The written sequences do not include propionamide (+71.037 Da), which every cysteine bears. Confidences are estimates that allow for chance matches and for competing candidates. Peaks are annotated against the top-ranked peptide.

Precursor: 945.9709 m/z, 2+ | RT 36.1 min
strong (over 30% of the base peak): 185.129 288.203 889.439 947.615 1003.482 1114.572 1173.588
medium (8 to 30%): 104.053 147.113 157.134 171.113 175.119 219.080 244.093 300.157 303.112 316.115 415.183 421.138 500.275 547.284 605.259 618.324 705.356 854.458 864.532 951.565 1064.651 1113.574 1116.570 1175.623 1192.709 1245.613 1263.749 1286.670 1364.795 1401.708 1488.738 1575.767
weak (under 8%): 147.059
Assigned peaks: 889.439 y9, 288.203 y2, 1173.588 y12, 1003.482 y10, 185.129 b2, 157.134 a2, 1116.570 y11, 175.119 y1, 171.113 int LG, 1286.670 y13, 421.138 int MSSD, 104.053 immonium M, 1575.767 y16, 547.284 y5, 705.356 y7, 605.259 b6, 1488.738 y15, 219.080 int MS, 618.324 y6, 1401.708 y14
Proposed peptide: AIMSSDLGLNPSSAGSDIR
P(correct): 99%
Close rivals: none close
Explained intensity: 61%
Bond coverage: 14 of 18
Stretches of unproven order: A1-I2, P11-S12, G15-D17

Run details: Peptides were generated by digestion with trypsin. Instrument: Q Exactive.